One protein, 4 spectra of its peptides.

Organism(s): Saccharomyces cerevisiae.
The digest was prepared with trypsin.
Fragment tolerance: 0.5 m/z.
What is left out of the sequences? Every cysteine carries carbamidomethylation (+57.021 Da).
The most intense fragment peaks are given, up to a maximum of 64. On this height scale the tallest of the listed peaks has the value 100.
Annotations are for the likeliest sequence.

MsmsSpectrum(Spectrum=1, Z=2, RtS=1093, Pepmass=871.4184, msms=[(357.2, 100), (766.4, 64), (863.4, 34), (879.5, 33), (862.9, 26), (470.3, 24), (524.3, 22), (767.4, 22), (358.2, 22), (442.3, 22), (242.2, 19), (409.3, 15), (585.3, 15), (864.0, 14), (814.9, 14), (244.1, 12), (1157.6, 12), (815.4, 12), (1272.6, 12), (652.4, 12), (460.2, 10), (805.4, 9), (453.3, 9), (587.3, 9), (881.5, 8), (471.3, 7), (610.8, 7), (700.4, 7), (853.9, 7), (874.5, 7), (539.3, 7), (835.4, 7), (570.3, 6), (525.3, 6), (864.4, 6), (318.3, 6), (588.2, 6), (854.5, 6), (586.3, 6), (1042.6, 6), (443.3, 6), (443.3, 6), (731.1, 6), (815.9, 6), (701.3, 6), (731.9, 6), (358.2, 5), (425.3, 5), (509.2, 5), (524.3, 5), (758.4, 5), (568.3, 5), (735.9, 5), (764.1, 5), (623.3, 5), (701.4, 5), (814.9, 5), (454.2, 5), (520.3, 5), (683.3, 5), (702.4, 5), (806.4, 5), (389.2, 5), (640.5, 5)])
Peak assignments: y3 409.3, y4 524.3, y5 652.4, y6 766.4, y7 879.5, y8 1042.6, y9 1157.6, y10 1272.6, y13++ 814.9, b2 242.2, b3 357.2, b4 470.3, b5 585.3, b6 700.4, b7 863.4, b4-NH3 453.3, b5-NH3 568.3, b6-NH3 683.3, a4 442.3, a7 835.4, b3 13C 358.2, b4 13C 471.3, y4 13C 525.3, b5 13C 586.3, y6 13C 767.4
Rank 1: LQDIDDYLNQDYVK
P(correct): 0.99

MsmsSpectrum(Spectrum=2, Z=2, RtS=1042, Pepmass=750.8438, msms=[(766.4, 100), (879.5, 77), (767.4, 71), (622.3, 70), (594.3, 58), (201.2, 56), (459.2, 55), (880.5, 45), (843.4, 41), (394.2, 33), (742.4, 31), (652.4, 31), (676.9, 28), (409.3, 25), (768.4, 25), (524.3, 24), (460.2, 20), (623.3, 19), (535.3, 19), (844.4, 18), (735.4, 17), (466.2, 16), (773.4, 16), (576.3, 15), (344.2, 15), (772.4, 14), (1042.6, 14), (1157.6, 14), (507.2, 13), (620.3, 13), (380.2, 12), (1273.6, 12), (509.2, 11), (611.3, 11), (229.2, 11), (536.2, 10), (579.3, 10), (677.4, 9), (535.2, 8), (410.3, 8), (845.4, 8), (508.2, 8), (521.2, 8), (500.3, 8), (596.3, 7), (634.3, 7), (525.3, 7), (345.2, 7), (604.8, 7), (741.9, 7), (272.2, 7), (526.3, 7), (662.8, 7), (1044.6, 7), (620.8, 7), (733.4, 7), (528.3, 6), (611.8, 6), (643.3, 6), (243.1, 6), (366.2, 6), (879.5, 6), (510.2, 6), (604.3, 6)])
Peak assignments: y3 409.3, y4 524.3, y5 652.4, y6 766.4, y7 879.5, y8 1042.6, y9 1157.6, y9++ 579.3, b2 229.2, b3 344.2, b4 459.2, b5 622.3, b6 735.4, y4-NH3 507.2, y5-H2O 634.3, b5-H2O 604.3, a2 201.2, a5 594.3, parent-H2O++ 741.9, y3 13C 410.3, b4 13C 460.2, y4 13C 525.3, b5 13C 623.3
Rank 1: DIDDYLNQDYVK
P(correct): 0.99

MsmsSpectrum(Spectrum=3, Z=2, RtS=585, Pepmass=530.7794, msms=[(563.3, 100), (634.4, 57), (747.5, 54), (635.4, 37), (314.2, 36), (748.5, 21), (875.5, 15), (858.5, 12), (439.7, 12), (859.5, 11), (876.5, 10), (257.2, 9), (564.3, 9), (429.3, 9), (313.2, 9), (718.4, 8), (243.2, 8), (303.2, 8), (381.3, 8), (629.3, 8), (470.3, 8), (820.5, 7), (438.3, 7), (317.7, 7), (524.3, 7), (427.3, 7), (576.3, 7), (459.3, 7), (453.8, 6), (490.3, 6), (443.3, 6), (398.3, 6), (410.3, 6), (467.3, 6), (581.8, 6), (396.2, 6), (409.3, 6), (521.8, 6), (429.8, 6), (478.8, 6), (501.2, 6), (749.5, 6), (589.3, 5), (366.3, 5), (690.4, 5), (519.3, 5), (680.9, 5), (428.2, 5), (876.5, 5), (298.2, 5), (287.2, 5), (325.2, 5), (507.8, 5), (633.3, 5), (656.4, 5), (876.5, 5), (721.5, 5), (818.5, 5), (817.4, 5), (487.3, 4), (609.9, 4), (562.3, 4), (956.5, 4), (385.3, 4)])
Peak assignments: y2 303.2, y4 563.3, y5 634.4, y6 747.5, y7 875.5, b3 314.2, b4 427.3, b4-H2O 409.3, b4-NH3 410.3, a5 470.3, y7-NH3 or a8 858.5, y4 13C 564.3, y6 13C 748.5, y7 13C 876.5
Rank 1: NAQLAPYQR
P(correct): 0.99

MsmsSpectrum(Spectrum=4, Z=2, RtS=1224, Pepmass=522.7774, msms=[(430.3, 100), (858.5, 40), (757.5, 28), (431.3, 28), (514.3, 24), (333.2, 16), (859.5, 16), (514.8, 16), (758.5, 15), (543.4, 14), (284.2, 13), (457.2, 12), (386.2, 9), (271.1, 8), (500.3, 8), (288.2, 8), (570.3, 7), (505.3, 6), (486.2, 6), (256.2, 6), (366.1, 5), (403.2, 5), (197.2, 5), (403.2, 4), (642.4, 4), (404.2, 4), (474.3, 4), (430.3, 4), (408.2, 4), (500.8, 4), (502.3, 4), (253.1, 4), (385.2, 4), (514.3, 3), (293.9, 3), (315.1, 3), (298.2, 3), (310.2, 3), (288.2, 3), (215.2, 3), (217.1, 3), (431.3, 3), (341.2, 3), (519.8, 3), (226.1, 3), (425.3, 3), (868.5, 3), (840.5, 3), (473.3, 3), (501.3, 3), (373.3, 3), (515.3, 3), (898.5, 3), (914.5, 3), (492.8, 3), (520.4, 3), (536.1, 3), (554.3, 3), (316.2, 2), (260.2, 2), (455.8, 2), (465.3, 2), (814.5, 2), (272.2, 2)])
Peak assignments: y2 333.2, y3 430.3, y4 543.4, y5 642.4, y6 757.5, y7 858.5, b2 288.2, b3 403.2, b4 502.3, b7 898.5, y7-H2O 840.5, b3-H2O 385.2, b3-NH3 386.2, a2 260.2, a4 474.3, y3 13C 431.3, y6 13C 758.5, y7 13C 859.5
Rank 1: WTDVLPWK
P(correct): 0.99

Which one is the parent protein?
Carboxypeptidase Y (PRC1, P00729).

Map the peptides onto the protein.
NAQLAPYQR (353-361), LQDIDDYLNQDYVK (383-396), DIDDYLNQDYVK (385-396), WTDVLPWK (460-467).

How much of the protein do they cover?
covered=31; length=532 residues; coverage=6%